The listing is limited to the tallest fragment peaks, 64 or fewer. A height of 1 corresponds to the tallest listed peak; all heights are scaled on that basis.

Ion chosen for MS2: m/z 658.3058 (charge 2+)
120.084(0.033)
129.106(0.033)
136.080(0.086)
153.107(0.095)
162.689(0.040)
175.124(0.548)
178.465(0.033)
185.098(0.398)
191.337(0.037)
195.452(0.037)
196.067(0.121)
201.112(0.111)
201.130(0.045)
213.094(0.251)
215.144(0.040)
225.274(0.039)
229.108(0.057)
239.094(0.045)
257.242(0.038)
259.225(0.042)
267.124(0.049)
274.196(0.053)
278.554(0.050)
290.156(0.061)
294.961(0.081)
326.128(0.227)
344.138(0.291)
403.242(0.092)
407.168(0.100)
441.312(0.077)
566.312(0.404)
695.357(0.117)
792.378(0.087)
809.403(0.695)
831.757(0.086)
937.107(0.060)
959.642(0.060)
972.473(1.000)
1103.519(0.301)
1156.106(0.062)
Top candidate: TLEYN(deam)QYEVR
Probability correct: 0.35
Lower-ranked matches: TLEYNQ(deam)YEVR, 0.15; TLEYNQYEVR selected as M+1, 0.10
Identified fragments (best match): none made

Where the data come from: Origin (species): Homo sapiens. Digestion: trypsin. For these spectra the fragmentation method was HCD.